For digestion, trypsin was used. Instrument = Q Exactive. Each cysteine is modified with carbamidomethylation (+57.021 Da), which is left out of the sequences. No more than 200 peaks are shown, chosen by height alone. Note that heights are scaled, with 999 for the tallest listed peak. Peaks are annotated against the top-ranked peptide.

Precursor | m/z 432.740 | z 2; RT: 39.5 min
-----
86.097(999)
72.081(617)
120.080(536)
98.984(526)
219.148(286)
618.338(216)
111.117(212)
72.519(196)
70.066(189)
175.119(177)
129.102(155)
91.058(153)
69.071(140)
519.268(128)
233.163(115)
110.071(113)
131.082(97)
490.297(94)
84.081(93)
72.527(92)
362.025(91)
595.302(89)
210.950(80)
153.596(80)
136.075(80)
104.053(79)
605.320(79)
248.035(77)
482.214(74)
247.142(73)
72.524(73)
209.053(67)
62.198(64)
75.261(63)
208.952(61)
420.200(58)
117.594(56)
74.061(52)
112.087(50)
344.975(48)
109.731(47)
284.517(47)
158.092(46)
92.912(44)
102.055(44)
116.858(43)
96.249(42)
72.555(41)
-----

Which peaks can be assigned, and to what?
Imm-V (72.081), Imm-M (104.053), Imm-R-NH3 (112.087), Imm-F (120.080), y(1)-NH3 (158.092), y(1) (175.119), a(2) (219.148), b(2) (247.142), y(3) (420.200), y(4) (519.268), y(5) (618.338)

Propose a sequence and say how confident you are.
1. VFVVNMR 99%

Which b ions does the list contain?
b2.

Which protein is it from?
FemAB-related protein, PEP-CTERM system-associated (NITMOv2_3398, A0A0K2GFP8), residues 187 to 193.

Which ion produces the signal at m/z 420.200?
You are looking at y(3) at m/z 420.200, which corresponds to the last 3 residues (NMR), charge 1+.